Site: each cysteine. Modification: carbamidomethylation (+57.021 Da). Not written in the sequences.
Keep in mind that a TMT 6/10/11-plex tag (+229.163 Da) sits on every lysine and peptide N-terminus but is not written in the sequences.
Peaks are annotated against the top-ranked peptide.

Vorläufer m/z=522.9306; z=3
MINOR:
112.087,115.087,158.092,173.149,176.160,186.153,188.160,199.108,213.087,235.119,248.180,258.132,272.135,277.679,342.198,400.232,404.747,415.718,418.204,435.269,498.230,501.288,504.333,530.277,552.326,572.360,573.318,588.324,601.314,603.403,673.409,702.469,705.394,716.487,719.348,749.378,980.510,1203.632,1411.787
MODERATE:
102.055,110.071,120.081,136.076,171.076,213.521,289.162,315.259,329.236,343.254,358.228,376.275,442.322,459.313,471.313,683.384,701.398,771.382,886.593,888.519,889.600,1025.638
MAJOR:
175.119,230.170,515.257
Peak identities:
175.119 → y1
289.162 → y2
418.204 → y3
515.257 → y4
258.132 → y4++
719.348 → y6
358.228 → b1
471.313 → b2
572.360 → b3
701.398 → b4
158.092 → y1-NH3
272.135 → y2-NH3
498.230 → y4-NH3
673.409 → a4
102.055 → Imm-E
112.087 → Imm-R-NH3
120.081 → Imm-F
230.170 → intact tag
Proposed peptide: QLTEM(ox)GFPENR
Chance of being right: 0.99
Molecular formula: C64[13C]4H108N17[15N]O22S
Calculated monoisotopic mass: 1565.7711 Da
Share of listed intensity explained: 44%
Bonds covered: 9 of 10
Protein match: Ubiquitin-associated domain-containing protein 1 (UBAC1, Q9BSL1)
Residues: 199-209
Organism: Homo sapiens
Measured neutral mass: 1565.770 Da

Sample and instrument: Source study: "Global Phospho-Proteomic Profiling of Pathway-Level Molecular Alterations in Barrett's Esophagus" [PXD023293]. The sample comes from Homo sapiens. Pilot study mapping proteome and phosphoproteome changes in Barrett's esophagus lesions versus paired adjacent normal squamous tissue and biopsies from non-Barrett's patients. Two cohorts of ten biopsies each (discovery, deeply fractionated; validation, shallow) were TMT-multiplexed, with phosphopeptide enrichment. The sample: material: esophageal biopsy; multiplexed: Barrett's esophagus, paired adjacent normal and non-Barrett's control biopsies. Digest: trypsin. Which instrument? Q Exactive HF-X. The peak lists were processed by MaxQuant, which moves fragments of known charge to their 1+ m/z.